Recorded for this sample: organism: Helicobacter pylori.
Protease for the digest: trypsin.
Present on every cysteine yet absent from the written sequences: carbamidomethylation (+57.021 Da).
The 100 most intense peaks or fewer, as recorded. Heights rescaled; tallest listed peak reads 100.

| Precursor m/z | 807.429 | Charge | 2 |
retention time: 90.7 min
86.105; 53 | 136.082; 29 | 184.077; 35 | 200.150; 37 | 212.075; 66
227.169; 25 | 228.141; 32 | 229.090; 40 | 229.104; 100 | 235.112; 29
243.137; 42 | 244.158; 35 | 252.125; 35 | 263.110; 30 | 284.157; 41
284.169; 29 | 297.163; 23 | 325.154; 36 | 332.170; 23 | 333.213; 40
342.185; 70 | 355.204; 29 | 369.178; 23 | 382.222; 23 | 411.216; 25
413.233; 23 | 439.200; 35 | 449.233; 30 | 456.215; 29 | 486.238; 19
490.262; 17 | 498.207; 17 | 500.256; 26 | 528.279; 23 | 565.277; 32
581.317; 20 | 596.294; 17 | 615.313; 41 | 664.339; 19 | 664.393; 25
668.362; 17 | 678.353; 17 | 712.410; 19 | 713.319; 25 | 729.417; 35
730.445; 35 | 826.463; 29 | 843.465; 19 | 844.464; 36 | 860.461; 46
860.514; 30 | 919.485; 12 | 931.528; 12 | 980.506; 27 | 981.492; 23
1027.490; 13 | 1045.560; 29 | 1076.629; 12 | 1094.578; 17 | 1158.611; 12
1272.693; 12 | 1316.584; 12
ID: NNININAPVSMISVK
Est. probability: 0.99
Other possibilities: none
PTMs: none | Matched intensity: 32% | Cleavages seen: 9 of 14 | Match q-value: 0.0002 | Observed mass: 1612.843 Da
Peak labels:
212.08 → b2-NH3
229.09 → b2
284.16 → int. PVS
325.15 → b3-NH3
333.21 → y3
342.19 → b3
382.22 → y7²⁺
439.20 → b4-NH3
456.22 → b4
528.28 → int. PVSMI
615.31 → int. PVSMIS
664.39 → y6
843.47 → y8-NH3
860.51 → y8
931.53 → y9
1045.56 → y10
1158.61 → y11
1272.69 → y12